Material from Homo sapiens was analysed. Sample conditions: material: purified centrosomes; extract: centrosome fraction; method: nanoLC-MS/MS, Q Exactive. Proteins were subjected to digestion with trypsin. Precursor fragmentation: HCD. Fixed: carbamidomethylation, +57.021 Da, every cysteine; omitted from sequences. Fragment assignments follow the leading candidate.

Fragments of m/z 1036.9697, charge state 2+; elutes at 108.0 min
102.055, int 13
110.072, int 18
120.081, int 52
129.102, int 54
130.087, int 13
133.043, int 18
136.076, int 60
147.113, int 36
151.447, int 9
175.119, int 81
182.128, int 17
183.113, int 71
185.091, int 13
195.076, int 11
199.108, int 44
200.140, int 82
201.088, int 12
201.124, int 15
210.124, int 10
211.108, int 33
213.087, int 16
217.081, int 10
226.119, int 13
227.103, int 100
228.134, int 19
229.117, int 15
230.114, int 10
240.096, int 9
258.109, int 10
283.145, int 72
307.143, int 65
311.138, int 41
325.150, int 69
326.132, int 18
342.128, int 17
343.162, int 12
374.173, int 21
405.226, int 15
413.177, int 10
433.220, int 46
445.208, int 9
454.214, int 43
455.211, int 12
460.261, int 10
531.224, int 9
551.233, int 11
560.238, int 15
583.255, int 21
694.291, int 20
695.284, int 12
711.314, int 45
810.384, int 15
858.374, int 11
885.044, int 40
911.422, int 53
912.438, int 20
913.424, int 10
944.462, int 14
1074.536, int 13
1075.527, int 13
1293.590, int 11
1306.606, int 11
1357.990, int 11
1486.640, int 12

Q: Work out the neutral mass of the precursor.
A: 2071.925 Da, the result of (m/z minus 1.00728) times 2.

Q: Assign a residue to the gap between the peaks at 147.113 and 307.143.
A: Subtraction gives 160.030, which matches the residue mass of cysteine (C) with carbamidomethylation (160.031).

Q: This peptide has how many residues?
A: The peptide is 17 residues long.

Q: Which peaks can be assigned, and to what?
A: 147.113 [y1 +K]; 307.143 [y2 +C]; 454.214 [y3 +F]; 583.255 [y4 +E]; 711.314 [y5 +Q]; 810.384 [y6 +V]; 911.422 [y7 +T]; 228.134 [b2 +QV]; 343.162 [b3 +D]; 129.102 [y1-H2O]; 130.087 [y1-NH3]; 694.291 [y5-NH3]; 210.124 [b2-H2O]; 211.108 [b2-NH3]; 325.150 [b3-H2O]; 326.132 [b3-NH3]; 200.140 [a2]; 342.128 [internal DPE]; 374.173 [internal PEF]; 445.208 [internal PEFA]; 560.238 [internal PEFAD]; 102.055 [immonium E]; 120.081 [immonium F]; 133.043 [immonium C(cam)]

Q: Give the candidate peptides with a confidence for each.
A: QVDPEFADM[Oxidation]ITVQEFCK, 0.99

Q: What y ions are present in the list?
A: y1, y2, y3, y4, y5, y6 and y7.